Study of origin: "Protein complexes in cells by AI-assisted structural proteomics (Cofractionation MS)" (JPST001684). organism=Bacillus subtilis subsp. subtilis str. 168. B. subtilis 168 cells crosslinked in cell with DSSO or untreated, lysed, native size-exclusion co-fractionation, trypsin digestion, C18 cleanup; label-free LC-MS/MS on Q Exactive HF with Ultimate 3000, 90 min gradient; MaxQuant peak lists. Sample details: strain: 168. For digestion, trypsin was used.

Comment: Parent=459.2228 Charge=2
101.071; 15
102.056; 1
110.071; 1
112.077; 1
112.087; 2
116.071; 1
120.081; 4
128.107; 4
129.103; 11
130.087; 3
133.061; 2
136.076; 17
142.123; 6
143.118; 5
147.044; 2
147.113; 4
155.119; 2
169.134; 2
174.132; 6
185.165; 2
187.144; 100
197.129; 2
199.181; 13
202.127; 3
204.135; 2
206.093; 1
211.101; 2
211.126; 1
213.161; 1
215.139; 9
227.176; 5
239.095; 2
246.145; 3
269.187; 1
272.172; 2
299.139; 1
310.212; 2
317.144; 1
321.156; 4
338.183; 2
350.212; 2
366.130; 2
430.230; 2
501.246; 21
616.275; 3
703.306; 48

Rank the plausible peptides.
TISDYYR, fairly high

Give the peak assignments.
112.09 = R-NH3 immonium | 136.08 = Y immonium | 187.14 = a2 | 197.13 = b2-H2O | 215.14 = b2 | 321.16 = y2-NH3 | 338.18 = y2 | 366.13 = int(SDY) | 501.25 = y3 | 616.28 = y4 | 703.31 = y5